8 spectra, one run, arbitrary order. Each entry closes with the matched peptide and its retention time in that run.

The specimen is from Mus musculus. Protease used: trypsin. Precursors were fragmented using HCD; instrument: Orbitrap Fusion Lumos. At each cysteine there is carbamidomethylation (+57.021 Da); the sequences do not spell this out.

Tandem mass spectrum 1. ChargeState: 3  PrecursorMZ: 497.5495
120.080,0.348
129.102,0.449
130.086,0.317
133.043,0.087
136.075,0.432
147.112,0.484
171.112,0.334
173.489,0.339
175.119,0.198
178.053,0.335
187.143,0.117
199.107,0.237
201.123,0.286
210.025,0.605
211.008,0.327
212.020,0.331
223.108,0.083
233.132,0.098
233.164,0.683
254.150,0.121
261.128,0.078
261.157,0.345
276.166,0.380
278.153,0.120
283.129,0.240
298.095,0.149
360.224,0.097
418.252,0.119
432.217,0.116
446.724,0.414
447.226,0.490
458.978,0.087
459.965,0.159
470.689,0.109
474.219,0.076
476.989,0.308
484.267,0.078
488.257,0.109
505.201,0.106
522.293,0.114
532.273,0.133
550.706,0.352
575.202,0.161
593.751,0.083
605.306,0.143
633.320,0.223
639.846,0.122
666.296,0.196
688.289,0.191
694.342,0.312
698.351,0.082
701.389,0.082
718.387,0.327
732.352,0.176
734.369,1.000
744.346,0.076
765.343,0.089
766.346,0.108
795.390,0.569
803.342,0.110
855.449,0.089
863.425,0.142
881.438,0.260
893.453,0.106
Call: HCYNIHN(+0.98)CIMK
How sure: 0.99
Alternative assignments: n/a
Peak identities:
| m/z | ion |
|---|---|
| 129.102 | y1-H2O |
| 130.086 | y1-NH3 |
| 133.043 | immonium C(cam) |
| 136.075 | immonium Y |
| 147.112 | y1 |
| 261.128 | y2-NH3 |
| 278.153 | y2 |
| 298.095 | b2 |
| 470.689 | b7++ |
| 550.706 | b8++ |
| 575.202 | b4 |
| 666.296 | y5 |
| 688.289 | b5 |
| 803.342 | y6 |
RT (min): 49.3

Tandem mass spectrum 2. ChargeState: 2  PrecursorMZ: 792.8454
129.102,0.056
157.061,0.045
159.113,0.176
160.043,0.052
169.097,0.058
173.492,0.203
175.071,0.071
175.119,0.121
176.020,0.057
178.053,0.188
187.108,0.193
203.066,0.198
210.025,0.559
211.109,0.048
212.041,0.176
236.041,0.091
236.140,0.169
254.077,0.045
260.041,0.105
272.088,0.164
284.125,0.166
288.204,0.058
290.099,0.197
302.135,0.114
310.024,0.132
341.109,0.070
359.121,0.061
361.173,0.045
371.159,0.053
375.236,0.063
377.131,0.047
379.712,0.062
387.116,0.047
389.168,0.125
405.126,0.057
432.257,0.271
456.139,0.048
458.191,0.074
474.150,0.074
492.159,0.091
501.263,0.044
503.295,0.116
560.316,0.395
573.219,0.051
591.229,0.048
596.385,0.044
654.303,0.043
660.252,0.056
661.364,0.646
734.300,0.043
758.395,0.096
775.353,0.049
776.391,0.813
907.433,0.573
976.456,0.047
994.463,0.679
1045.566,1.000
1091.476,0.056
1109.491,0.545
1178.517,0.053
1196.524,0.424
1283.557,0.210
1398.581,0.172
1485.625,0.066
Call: VSDSSDSMDTGAGSIR
How sure: 0.99
Alternative assignments: n/a
Peak identities:
| m/z | ion |
|---|---|
| 157.061 | internal-SS-H2O |
| 159.113 | a2 |
| 169.097 | b2-H2O |
| 175.071 | internal-SS |
| 175.119 | y1 |
| 187.108 | b2 |
| 203.066 | internal-SD |
| 272.088 | internal-SDS-H2O |
| 284.125 | b3-H2O |
| 288.204 | y2 |
| 290.099 | internal-SDS |
| 302.135 | b3 |
| 361.173 | a4 |
| 371.159 | b4-H2O |
| 375.236 | y3 |
| 377.131 | internal-SDSS |
| 389.168 | b4 |
| 405.126 | internal-DSSD |
| 432.257 | y4 |
| 458.191 | b5-H2O |
| 503.295 | y5 |
| 560.316 | y6 |
| 573.219 | b6-H2O |
| 591.229 | b6 |
| 660.252 | b7-H2O |
| 661.364 | y7 |
| 734.300 | y15-H2O++ |
| 776.391 | y8 |
| 907.433 | y9 |
| 976.456 | y10-H2O |
| 994.463 | y10 |
| 1091.476 | y11-H2O |
| 1109.491 | y11 |
| 1178.517 | y12-H2O |
| 1196.524 | y12 |
| 1283.557 | y13 |
| 1398.581 | y14 |
| 1485.625 | y15 |
RT (min): 47.2

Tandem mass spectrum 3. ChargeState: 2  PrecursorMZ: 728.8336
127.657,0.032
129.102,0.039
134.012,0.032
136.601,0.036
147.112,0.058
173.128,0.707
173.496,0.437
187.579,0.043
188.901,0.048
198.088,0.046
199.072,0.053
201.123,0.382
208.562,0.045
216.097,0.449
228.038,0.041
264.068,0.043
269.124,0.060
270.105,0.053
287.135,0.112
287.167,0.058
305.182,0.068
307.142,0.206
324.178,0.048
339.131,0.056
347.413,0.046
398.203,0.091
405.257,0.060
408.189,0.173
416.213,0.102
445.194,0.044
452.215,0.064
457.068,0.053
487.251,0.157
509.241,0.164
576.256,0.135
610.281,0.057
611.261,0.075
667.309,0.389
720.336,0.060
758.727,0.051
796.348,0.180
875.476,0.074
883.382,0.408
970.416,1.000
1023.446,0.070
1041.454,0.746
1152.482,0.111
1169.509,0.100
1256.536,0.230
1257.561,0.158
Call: SLSQASSEGTTTCK
How sure: 0.99
Alternative assignments: n/a
Peak identities:
| m/z | ion |
|---|---|
| 129.102 | y1-H2O |
| 147.112 | y1 |
| 173.128 | a2 |
| 198.088 | internal-SQ-H2O |
| 201.123 | b2 |
| 216.097 | internal-SQ |
| 269.124 | internal-SQA-H2O |
| 287.135 | internal-SQA |
| 307.142 | y2 |
| 398.203 | b4-H2O |
| 408.189 | y3 |
| 416.213 | b4 |
| 487.251 | b5 |
| 509.241 | y4 |
| 576.256 | y11-H2O++ |
| 610.281 | y5 |
| 667.309 | y6 |
| 796.348 | y7 |
| 883.382 | y8 |
| 970.416 | y9 |
| 1023.446 | y10-H2O |
| 1041.454 | y10 |
| 1152.482 | y11-NH3 |
| 1169.509 | y11 |
| 1256.536 | y12 |
RT (min): 23.4

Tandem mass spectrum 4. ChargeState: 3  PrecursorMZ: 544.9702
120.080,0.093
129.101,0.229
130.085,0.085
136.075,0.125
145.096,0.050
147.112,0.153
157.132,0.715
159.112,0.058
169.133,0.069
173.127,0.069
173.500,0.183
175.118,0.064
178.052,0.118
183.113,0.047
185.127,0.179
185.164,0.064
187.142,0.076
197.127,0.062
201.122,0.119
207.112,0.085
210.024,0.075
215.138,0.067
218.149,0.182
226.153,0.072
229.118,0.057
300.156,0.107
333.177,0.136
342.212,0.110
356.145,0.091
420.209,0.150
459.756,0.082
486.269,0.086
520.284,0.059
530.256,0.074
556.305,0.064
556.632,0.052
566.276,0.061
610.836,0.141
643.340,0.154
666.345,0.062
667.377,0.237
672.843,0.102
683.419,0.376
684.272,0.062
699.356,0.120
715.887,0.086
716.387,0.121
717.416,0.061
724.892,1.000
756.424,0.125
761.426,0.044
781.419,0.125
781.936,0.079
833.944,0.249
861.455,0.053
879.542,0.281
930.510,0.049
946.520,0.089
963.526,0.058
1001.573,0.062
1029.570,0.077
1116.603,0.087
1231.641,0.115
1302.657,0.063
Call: ALDLTRPVTFVSN(+0.98)AK
How sure: 0.99
Alternative assignments: n/a
Peak identities:
| m/z | ion |
|---|---|
| 120.080 | immonium F |
| 129.101 | y1-H2O |
| 130.085 | y1-NH3 |
| 147.112 | y1 |
| 157.132 | a2 |
| 169.133 | internal-PV-CO |
| 185.127 | b2 |
| 187.142 | internal-LT-CO |
| 197.127 | internal-PV |
| 201.122 | y2-NH3 |
| 215.138 | internal-LT |
| 218.149 | y2 |
| 229.118 | internal-LD |
| 300.156 | b3 |
| 333.177 | y3 |
| 420.209 | y4 |
| 486.269 | internal-DLTR |
| 610.836 | y11++ |
| 666.345 | y6 |
| 667.377 | y12++ |
| 715.887 | y13-H2O++ |
| 716.387 | y13-H2O++ isotope |
| 724.892 | y13++ |
| 963.526 | y9 |
RT (min): 114.4

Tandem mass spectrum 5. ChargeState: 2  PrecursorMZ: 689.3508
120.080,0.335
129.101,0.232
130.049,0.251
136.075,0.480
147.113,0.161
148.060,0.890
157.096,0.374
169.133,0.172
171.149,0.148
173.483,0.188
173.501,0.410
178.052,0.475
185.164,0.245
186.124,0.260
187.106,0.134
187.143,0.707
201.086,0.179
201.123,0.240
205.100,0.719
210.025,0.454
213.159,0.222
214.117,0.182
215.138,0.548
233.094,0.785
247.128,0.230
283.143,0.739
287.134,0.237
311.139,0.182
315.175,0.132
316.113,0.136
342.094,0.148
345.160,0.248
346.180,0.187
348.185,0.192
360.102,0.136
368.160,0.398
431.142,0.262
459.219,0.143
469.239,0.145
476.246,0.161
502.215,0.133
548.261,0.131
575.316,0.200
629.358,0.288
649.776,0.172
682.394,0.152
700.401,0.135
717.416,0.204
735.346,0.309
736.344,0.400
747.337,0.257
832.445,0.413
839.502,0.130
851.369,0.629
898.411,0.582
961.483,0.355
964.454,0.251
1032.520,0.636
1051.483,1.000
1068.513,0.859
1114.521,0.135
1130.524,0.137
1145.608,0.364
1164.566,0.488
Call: TMLAEN(+0.98)NLETLK
How sure: 0.95
Alternative assignments: n/a
Peak identities:
| m/z | ion |
|---|---|
| 129.101 | y1-H2O |
| 147.113 | y1 |
| 205.100 | a2 |
| 233.094 | b2 |
| 346.180 | b3 |
| 717.416 | y6 |
| 832.445 | y7 |
| 961.483 | y8 |
| 1032.520 | y9 |
| 1145.608 | y10 |
RT (min): 96.0

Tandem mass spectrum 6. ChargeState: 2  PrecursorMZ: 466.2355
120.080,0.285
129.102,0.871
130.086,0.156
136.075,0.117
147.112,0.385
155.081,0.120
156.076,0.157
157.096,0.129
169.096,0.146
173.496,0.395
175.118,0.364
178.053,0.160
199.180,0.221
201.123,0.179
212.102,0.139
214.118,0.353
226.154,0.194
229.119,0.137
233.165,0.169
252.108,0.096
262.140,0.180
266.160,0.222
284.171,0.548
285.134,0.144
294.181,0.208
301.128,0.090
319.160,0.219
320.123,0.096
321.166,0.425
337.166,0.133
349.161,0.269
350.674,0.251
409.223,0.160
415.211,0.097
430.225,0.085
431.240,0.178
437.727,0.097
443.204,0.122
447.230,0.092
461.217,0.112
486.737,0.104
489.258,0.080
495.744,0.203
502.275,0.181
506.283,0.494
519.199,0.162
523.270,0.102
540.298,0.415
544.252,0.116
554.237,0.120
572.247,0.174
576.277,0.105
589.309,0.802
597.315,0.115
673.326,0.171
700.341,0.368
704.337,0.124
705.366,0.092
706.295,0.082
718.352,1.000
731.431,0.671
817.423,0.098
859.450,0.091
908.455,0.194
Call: GGVESAFHK
How sure: 0.99
Alternative assignments: n/a
Peak identities:
| m/z | ion |
|---|---|
| 120.080 | immonium F |
| 129.102 | y1-H2O |
| 130.086 | y1-NH3 |
| 147.112 | y1 |
| 214.118 | b3 |
| 266.160 | y2-H2O |
| 284.171 | y2 |
| 350.674 | y6-H2O++ |
| 431.240 | y3 |
| 437.727 | y8++ |
| 443.204 | internal-SAFH |
| 502.275 | y4 |
| 589.309 | y5 |
| 700.341 | y6-H2O |
| 718.352 | y6 |
| 817.423 | y7 |
RT (min): 35.7

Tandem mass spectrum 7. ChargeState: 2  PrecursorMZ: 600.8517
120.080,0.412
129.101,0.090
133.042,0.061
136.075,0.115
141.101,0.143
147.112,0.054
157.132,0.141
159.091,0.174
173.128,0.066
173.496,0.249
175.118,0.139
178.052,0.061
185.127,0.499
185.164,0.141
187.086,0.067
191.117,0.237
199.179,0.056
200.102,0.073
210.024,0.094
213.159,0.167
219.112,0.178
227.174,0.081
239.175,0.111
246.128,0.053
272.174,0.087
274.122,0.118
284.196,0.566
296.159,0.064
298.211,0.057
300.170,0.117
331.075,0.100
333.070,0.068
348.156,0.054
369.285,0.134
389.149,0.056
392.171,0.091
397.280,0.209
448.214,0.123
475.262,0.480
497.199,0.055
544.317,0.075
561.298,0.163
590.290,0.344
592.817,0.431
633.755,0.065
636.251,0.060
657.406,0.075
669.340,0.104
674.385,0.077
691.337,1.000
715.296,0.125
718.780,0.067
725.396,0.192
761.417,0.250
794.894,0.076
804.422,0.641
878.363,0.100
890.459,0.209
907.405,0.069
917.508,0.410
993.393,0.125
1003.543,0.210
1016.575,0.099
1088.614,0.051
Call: LAVLITN(+0.98)SNVR
How sure: 0.99
Alternative assignments: n/a
Peak identities:
| m/z | ion |
|---|---|
| 157.132 | a2 |
| 175.118 | y1 |
| 185.127 | b2 |
| 185.164 | internal-VL-CO |
| 199.179 | internal-LI-CO |
| 213.159 | internal-VL |
| 227.174 | internal-LI |
| 284.196 | b3 |
| 369.285 | a4 |
| 397.280 | b4 |
| 475.262 | y4 |
| 544.317 | y10++ |
| 590.290 | y5 |
| 691.337 | y6 |
| 804.422 | y7 |
| 917.508 | y8 |
| 1016.575 | y9 |
RT (min): 97.9

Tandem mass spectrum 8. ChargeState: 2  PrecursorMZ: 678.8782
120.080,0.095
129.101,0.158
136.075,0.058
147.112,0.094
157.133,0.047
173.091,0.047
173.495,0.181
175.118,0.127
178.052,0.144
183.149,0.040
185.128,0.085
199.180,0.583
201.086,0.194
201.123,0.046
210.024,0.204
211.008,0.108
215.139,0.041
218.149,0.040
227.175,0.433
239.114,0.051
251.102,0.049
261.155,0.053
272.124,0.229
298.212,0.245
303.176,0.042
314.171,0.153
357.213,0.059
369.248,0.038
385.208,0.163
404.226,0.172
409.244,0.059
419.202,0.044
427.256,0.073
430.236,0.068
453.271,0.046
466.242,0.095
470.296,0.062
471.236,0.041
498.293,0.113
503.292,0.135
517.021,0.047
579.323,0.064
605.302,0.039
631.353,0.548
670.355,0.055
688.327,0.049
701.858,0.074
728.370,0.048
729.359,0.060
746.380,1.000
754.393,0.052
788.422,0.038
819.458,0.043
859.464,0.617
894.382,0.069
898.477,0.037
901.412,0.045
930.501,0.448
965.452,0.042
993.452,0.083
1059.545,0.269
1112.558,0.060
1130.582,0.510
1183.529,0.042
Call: LLAEALN(+0.98)QVTQR
How sure: 0.99
Alternative assignments: n/a
Peak identities:
| m/z | ion |
|---|---|
| 157.133 | internal-LA-CO |
| 173.091 | internal-AE-CO |
| 175.118 | y1 |
| 185.128 | internal-LA |
| 199.180 | a2 |
| 201.086 | internal-AE |
| 201.123 | internal-VT |
| 227.175 | b2 |
| 272.124 | internal-AEA |
| 298.212 | b3 |
| 303.176 | y2 |
| 314.171 | internal-LAE |
| 385.208 | internal-LAEA |
| 404.226 | y3 |
| 409.244 | b4-H2O |
| 427.256 | b4 |
| 430.236 | y7++ |
| 470.296 | a5 |
| 498.293 | b5 |
| 503.292 | y4 |
| 631.353 | y5 |
| 728.370 | y6-H2O |
| 729.359 | y6-NH3 |
| 746.380 | y6 |
| 859.464 | y7 |
| 930.501 | y8 |
| 1059.545 | y9 |
| 1130.582 | y10 |
RT (min): 84.1